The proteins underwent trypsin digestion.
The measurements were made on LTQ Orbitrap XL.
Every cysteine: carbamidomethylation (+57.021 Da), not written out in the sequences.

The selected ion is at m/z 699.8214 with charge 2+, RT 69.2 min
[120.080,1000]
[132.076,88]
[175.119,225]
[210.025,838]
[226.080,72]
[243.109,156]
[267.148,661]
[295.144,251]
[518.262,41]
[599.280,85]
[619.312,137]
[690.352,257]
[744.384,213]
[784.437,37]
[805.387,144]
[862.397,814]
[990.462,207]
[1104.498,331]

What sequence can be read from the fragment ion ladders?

At charge 2+, a precursor m/z of 699.8214 gives a neutral mass of 1397.628 Da.

We read the y series from the C-terminus, starting from water plus a proton (19.018):
y1 175.119: +156.101 = R
y? 518.262: +343.143 = a stretch of undetermined residues
y? 619.312: +101.050 = T
y? 690.352: +71.040 = A
y? 805.387: +115.035 = D
y? 862.397: +57.010 = G
y? 990.462: +128.065 = Q
y? 1104.498: +114.036 = N
Remainder from the last y ion to MH+: 294.14 = tentatively F + F

These singly charged ions give only part of the sequence: <gap 294.14>NQGDAT<gap 343.143>R.

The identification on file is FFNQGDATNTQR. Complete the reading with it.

- FF: calculated 294.137, observed 294.14
- NTQ: calculated 343.149, observed 343.143
Peptide mass: 1397.632 Da (calculated).

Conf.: 99%
Peak identities: 120.080 is imm(F); 175.119 is y1; 243.109 is internal-NQ; 267.148 is a2; 295.144 is b2; 518.262 is y4; 619.312 is y5; 690.352 is y6; 805.387 is y7; 862.397 is y8; 990.462 is y9; 1104.498 is y10